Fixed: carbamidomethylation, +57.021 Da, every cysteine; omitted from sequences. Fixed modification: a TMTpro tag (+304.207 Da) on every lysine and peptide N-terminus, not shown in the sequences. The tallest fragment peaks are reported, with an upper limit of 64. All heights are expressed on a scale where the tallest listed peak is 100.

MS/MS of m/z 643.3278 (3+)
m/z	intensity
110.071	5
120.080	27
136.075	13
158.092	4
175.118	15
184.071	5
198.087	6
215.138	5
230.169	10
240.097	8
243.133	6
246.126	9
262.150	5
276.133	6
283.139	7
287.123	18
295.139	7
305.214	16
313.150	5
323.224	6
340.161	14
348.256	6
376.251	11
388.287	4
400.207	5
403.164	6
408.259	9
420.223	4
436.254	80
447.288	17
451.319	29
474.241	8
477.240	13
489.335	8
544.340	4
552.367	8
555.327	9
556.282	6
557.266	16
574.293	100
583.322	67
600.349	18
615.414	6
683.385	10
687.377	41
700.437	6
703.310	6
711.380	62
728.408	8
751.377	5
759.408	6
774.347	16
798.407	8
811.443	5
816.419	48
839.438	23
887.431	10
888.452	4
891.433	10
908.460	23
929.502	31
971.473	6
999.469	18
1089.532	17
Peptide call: MFQQCLELPSQSR (confidence 99%)
Elemental formula: C76[13C]7H135N21[15N]2O25S2 | Theoretical neutral mass: 1926.9616 Da | Precursor error: -0.0 ppm | Share of listed intensity explained: 67% | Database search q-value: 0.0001 | Protein match: Nck-associated protein 1 (Nckap1, P28660) | Taxon: Mus musculus | Observed mass: 1926.962 Da | Residues whose order the peaks leave open: S10-Q11
Peak identities: 120.080 = immonium F, 158.092 = y1-NH3, 175.118 = y1, 215.138 = int(LE-CO), 243.133 = int(LE), 262.150 = y2, 276.133 = int(FQ), 295.139 = int(PSQ-H2O), 305.214 = intact tag, 313.150 = int(PSQ), 403.164 = int(CLE), 408.259 = a1, 436.254 = b1, 477.240 = y4, 555.327 = a2, 556.282 = y5-H2O, 557.266 = y5-NH3, 574.293 = y5, 583.322 = b2, 683.385 = a3, 687.377 = y6, 711.380 = b3, 798.407 = y7-H2O, 811.443 = a4, 816.419 = y7, 839.438 = b4, 929.502 = y8, 971.473 = a5, 999.469 = b5, 1089.532 = y9

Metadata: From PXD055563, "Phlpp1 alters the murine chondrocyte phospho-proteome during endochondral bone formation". The sample material stems from Mus musculus. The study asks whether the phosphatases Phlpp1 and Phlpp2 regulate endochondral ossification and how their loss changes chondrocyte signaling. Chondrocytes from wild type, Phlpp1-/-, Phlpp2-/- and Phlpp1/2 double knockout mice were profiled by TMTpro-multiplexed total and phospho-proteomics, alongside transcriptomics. The sample: material: chondrocytes; extract: total protein (unenriched); fraction: 10. The proteins were cleaved with trypsin. Instrument = Orbitrap Fusion Lumos.